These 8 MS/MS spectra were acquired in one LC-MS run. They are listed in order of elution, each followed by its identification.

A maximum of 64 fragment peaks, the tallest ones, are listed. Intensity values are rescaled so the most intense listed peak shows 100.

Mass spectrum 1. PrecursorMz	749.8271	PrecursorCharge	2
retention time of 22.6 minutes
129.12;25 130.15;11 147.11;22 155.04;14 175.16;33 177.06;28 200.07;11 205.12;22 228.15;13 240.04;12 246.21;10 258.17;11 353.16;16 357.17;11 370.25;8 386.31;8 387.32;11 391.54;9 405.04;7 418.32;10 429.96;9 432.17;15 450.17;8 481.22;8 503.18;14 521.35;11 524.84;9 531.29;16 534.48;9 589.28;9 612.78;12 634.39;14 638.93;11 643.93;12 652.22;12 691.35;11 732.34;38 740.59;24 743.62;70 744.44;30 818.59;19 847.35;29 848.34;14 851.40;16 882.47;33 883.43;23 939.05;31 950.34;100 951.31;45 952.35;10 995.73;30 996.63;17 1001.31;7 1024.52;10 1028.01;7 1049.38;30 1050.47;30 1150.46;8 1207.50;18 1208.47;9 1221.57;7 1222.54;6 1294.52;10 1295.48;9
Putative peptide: GFSGTVCGSGGPSEEK
P(correct): 0.90
Close rivals: n/a
Taxon: Homo sapiens
Peak identities:
- 129.12: y1-H2O
- 147.11: y1
- 177.06: a2
- 205.12: b2
- 258.17: y2-H2O
- 405.04: y3
- 432.17: b5-H2O
- 450.17: b5
- 531.29: b6-H2O
- 589.28: y5
- 652.22: b7
- 691.35: b8-H2O
- 847.35: y9
- 848.34: y9+i
- 950.34: y10
- 951.31: y10+i
- 1049.38: y11
- 1150.46: y12
- 1207.50: y13
- 1208.47: y13+i
- 1294.52: y14
- 1295.48: y14+i

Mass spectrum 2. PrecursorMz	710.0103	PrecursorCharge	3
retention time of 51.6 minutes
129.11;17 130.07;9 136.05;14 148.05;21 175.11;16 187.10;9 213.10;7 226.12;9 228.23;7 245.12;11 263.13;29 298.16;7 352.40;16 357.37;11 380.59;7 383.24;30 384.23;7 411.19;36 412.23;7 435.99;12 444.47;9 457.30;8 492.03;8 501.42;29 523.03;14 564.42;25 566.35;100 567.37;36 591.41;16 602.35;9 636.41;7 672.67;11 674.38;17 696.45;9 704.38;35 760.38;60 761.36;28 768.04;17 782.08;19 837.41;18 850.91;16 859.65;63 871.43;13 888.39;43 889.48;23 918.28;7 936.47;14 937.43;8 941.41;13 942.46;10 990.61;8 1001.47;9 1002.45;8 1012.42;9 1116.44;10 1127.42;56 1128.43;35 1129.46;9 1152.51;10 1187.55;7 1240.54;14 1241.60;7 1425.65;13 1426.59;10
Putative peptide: LGCHPQTGFADIQGHPFFR
P(correct): 0.90
Close rivals: n/a
Taxon: Homo sapiens
Peak identities:
- 175.11: y1
- 352.40: y5^2
- 380.59: y6^2
- 411.19: b4
- 412.23: b4+i
- 501.42: y8^2
- 564.42: b11^2
- 566.35: y4
- 567.37: y4+i
- 636.41: b6
- 672.67: y18^3
- 696.45: y12^2
- 760.38: y6
- 761.36: y6+i
- 782.08: b15^2
- 850.91: y15-NH3^2 or y15-H2O^2
- 859.65: y15^2
- 871.43: y7-NH3
- 888.39: y7
- 889.48: y7+i
- 941.41: b9
- 942.46: b9+i
- 1001.47: y8
- 1012.42: b10
- 1116.44: y9
- 1127.42: b11
- 1128.43: b11+i
- 1187.55: y10
- 1240.54: b12
- 1241.60: b12+i
- 1425.65: b14
- 1426.59: b14+i

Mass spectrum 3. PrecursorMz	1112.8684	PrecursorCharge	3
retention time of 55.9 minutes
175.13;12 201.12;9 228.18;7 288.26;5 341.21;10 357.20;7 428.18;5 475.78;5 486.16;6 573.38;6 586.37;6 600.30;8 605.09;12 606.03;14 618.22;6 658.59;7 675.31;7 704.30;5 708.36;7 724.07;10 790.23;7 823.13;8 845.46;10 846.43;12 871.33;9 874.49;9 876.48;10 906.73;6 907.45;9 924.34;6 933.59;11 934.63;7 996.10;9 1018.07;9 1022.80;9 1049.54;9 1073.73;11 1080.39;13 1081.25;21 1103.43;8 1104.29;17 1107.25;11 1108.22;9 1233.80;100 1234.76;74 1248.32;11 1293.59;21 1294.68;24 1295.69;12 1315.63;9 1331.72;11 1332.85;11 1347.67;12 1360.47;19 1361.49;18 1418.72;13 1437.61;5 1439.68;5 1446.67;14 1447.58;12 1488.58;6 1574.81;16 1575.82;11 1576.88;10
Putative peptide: AESSAGDGPVPYSQGSSSLIMPRPNSVAATSSTK
P(correct): 0.90
Close rivals: n/a
Taxon: Homo sapiens
Residues whose order the peaks leave open: A1-E2, S4-D7, P9-V10, P11-Q14, G15-S16, S17-I20, P22-K34
Peak identities:
- 201.12: b2
- 288.26: b3
- 357.20: b4-H2O
- 428.18: b5-H2O
- 600.30: b7-H2O
- 618.22: b7
- 675.31: b8
- 724.07: y14^2
- 823.13: y24^3
- 871.33: b10
- 907.45: y27^3
- 924.34: y18^2
- 996.10: y20^2
- 1107.25: precursor-H2O^3
- 1233.80: y24^2
- 1315.63: y13
- 1331.72: y26^2
- 1360.47: y27^2
- 1446.67: y14
- 1447.58: y14+i

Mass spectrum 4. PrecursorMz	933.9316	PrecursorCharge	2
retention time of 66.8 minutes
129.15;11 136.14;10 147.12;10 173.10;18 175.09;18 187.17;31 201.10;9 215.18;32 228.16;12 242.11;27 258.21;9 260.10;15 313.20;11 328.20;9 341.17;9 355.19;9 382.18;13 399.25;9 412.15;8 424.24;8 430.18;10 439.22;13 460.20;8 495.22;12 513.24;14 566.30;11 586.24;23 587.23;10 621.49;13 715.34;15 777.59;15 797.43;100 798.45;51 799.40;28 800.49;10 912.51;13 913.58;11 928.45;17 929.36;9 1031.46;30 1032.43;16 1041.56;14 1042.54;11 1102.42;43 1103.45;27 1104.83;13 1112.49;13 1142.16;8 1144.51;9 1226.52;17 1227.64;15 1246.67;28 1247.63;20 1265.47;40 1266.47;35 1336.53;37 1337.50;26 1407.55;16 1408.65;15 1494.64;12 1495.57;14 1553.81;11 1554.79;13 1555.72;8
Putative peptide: TASLSAAYACGGVEFYEK
P(correct): 0.90
Close rivals: n/a
Taxon: Homo sapiens
Peak identities:
- 129.15: y1-H2O
- 136.14: imm(Y)
- 147.12: y1
- 173.10: b2
- 242.11: b3-H2O
- 260.10: b3
- 355.19: b4-H2O
- 439.22: y3
- 460.20: b5
- 513.24: b6-H2O
- 586.24: y4
- 587.23: y4+i
- 715.34: y5
- 928.45: y8
- 929.36: y8+i
- 1031.46: y9
- 1032.43: y9+i
- 1102.42: y10
- 1103.45: y10+i
- 1265.47: y11
- 1266.47: y11+i
- 1336.53: y12
- 1337.50: y12+i
- 1407.55: y13
- 1408.65: y13+i
- 1494.64: y14

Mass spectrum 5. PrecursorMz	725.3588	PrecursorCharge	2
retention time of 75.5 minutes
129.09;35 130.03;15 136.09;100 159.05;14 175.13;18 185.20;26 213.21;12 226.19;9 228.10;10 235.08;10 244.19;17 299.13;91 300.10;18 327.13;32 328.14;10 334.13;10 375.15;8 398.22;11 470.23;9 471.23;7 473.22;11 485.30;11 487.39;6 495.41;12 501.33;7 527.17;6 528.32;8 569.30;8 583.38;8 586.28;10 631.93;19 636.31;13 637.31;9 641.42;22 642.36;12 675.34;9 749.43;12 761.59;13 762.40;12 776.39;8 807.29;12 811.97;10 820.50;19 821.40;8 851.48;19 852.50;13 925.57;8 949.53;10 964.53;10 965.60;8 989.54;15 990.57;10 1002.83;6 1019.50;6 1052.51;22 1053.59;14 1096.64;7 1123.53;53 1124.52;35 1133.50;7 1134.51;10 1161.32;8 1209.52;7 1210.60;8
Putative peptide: YYACEALYNIVK
P(correct): 0.90
Close rivals: n/a
Taxon: Homo sapiens
Peak identities:
- 129.09: y1-H2O
- 228.10: y2-H2O
- 299.13: a2
- 327.13: b2
- 375.15: y6^2
- 398.22: b3
- 473.22: y4
- 501.33: b4
- 636.31: y5
- 749.43: y6
- 820.50: y7
- 821.40: y7+i
- 949.53: y8
- 1052.51: y9
- 1053.59: y9+i
- 1123.53: y10
- 1124.52: y10+i

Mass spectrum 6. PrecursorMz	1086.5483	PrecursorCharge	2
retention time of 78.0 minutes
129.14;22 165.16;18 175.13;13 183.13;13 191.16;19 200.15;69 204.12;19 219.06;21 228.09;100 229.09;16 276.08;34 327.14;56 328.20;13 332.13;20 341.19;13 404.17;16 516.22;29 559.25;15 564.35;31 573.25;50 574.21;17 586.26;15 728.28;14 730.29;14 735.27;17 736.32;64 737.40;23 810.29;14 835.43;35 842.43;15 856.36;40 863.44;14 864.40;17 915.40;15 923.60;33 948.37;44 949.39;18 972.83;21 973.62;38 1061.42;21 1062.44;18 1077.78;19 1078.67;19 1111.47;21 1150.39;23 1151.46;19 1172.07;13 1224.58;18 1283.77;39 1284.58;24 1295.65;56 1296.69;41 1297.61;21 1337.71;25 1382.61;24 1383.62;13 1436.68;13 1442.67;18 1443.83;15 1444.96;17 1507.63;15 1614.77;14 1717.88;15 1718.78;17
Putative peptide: NLVQCGDFPHLLVYGPSGAGK
P(correct): 0.90
Close rivals: n/a
Taxon: Homo sapiens
Peak identities:
- 200.15: a2
- 204.12: y2
- 228.09: b2
- 327.14: b3
- 332.13: y4
- 516.22: y6
- 573.25: y7
- 574.21: y7+i
- 730.29: b7
- 736.32: y8
- 737.40: y8+i
- 835.43: y9
- 923.60: y18^2
- 948.37: y10
- 949.39: y10+i
- 1061.42: y11
- 1062.44: y11+i
- 1077.78: precursor-H2O^2
- 1111.47: b10
- 1224.58: b11
- 1295.65: y13
- 1296.69: y13+i
- 1337.71: b12
- 1436.68: b13
- 1442.67: y14
- 1443.83: y14+i
- 1614.77: y16
- 1717.88: y17
- 1718.78: y17+i

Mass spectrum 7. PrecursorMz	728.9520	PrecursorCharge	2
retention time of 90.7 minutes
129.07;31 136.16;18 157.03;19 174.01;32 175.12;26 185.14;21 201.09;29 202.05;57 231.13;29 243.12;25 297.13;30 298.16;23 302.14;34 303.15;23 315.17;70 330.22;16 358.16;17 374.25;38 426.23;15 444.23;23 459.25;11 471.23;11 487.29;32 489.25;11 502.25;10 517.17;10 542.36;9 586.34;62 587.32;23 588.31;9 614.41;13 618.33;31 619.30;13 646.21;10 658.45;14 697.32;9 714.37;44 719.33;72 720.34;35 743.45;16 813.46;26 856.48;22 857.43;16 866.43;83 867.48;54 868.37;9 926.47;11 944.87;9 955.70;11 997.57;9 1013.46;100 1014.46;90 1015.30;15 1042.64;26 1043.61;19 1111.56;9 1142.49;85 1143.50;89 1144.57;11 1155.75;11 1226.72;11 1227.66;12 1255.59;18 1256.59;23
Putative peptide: TEALSVIELLLKK
P(correct): 0.90
Close rivals: n/a
Taxon: Homo sapiens
Residues whose order the peaks leave open: T1-E2, L9-K13
Peak identities:
- 129.07: y1-H2O
- 231.13: b2
- 302.14: b3
- 502.25: b5
- 614.41: y5
- 714.37: b7
- 743.45: y6
- 856.48: y7
- 955.70: y8
- 1042.64: y9
- 1043.61: y9+i
- 1155.75: y10
- 1226.72: y11

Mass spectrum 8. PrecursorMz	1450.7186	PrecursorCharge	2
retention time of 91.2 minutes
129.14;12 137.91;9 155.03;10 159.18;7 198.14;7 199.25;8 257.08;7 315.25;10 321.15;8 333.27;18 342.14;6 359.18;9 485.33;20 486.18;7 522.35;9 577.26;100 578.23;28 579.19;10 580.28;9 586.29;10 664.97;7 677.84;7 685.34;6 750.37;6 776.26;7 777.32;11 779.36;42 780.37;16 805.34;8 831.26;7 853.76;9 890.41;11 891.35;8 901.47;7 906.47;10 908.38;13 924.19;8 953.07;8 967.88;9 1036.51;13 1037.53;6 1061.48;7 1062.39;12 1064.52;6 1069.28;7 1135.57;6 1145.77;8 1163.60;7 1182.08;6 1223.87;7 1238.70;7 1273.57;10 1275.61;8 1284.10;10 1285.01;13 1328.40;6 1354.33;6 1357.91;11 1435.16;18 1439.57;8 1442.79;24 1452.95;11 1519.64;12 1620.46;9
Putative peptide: AFRSDPGLLTNTMDVFVKEPSFDWK
P(correct): 0.90
Close rivals: n/a
Taxon: Homo sapiens
Residues whose order the peaks leave open: A1-D5, P6-T12, M13-D14, V15-F16, P20-D23, W24-K25
Peak identities:
- 129.14: y1-H2O
- 159.18: imm(W)
- 315.25: y2-H2O
- 333.27: y2
- 577.26: b5
- 779.36: y6
- 780.37: y6+i
- 805.34: y13-H2O^2
- 890.41: y7-H2O
- 908.38: y7
- 1036.51: y8
- 1037.53: y8+i
- 1061.48: b19^2
- 1135.57: y9
- 1273.57: b12
- 1519.64: b14

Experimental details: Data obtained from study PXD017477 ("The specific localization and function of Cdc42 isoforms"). The biological material was derived from Homo sapiens. The study asks whether the two splice isoforms of CDC42, the ubiquitous (CDC42u) and the brain isoform (CDC42b), bind different partners. GFP-tagged constitutively active forms of each isoform, and a GFP-only control, were expressed in HEK cells and pulled down with GFP-Trap beads. Co-precipitated proteins were identified by LC-MS/MS with 4 replicates per condition. Sample conditions: strain: HEK; material: cell lysate; extract: GFP-Trap immunoprecipitation, on-bead trypsin/LysC digest; time: 2 days after transfection. Cleavage enzyme: trypsin. Which instrument and fragmentation? Orbitrap Fusion and HCD. Expect fragment mass errors of up to 0.5 m/z.